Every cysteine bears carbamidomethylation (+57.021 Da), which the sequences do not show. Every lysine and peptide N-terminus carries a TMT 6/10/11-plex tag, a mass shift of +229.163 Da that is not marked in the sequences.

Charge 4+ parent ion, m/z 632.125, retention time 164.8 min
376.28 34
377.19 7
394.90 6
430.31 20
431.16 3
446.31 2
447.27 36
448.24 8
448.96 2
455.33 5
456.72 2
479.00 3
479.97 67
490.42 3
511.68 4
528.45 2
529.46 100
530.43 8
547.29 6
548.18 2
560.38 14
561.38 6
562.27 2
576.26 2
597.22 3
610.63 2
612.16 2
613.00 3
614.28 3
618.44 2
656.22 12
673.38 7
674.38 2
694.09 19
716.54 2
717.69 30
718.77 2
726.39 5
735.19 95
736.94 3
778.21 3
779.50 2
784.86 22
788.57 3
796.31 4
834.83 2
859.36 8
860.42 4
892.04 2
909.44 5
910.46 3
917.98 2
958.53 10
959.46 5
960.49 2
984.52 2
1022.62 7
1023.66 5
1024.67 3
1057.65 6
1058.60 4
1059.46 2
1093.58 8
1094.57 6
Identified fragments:
ion	m/z
y1 +K	376.28
y2 +A	447.27
y3 +L	560.38
y13++	784.86
b4	576.26
b7 +PDA	859.36
b8 +V	958.53
b8++	479.97
y8++ or b9++	529.46
y12++ or b13++	735.19
y1 isotope	377.19
y3 isotope	561.38
b7 isotope	860.42
b8 isotope	959.46
Candidate: AFAGPDAVVPAQDLATVLLAK, 0.99
PTMs: only the fixed ones
Calculated mass: 2524.4671 Da
Intensity explained: 63%
Bond coverage: 6 of 20
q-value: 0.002
Protein: E3 ubiquitin-protein ligase HERC2 (PAPYR_6903, A0ABQ8UH86)
Position in protein: 147-167
Measured neutral mass: 2524.471 Da
Residues whose order the peaks leave open: A1-G4, P5-A7, V9-L18

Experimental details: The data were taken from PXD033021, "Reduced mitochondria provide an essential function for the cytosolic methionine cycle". The sample analysed here came from Paratrimastix pyriformis. Sample details: material: cells; tmt channels: differential centrifugation subcellular fractions (LOPIT). The protein sample was treated with trypsin for digestion. Spectra were recorded on Orbitrap Fusion using CID fragmentation. Low-resolution MS/MS; allow 0.5 m/z on fragment masses.